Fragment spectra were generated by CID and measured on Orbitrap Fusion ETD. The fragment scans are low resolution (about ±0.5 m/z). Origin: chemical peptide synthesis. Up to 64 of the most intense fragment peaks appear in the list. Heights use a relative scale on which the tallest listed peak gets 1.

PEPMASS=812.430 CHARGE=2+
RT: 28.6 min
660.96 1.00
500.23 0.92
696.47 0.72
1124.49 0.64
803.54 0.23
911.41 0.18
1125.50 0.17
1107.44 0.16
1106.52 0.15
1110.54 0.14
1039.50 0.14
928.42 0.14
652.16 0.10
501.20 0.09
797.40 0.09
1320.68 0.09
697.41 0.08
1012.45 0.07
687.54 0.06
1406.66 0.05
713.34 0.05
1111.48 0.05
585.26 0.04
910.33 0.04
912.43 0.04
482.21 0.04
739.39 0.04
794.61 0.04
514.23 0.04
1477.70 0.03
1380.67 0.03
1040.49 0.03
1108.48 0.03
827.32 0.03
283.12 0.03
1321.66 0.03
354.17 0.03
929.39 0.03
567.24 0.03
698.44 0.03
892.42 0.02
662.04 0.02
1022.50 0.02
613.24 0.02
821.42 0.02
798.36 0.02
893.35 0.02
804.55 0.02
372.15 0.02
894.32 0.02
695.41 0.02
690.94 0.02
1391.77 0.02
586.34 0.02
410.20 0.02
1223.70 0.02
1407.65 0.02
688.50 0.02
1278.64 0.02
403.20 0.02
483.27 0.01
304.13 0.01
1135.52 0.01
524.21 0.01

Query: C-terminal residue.
Lysine, i.e. K.

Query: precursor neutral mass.
1622.845 Da. Working: subtract the proton mass 1.00728 from the m/z, then multiply by 2.

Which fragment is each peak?
304.13	b3
403.20	y4
482.21	y5-H2O
500.23	y5
501.20	y5 isotope
514.23	b5
567.24	b6-H2O
585.26	b6
586.34	b6 isotope
660.96	y13++
696.47	y7 or y14++
713.34	b7
797.40	y8
798.36	y8 isotope
803.54	p-H2O++
827.32	b8
910.33	b9-H2O
911.41	y9
912.43	y9 isotope
928.42	b9
929.39	b9 isotope
1022.50	y10-NH3
1039.50	y10
1040.49	y10 isotope
1106.52	b11-H2O
1107.44	b11-NH3
1108.48	b11-NH3 isotope
1110.54	y11
1111.48	y11 isotope
1124.49	b11
1125.50	b11 isotope
1278.64	b13
1320.68	y13
1321.66	y13 isotope
1406.66	b14
1407.65	b14 isotope
1477.70	b15

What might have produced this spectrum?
{"TMAPIAQNTPVPGQAK": "99%"}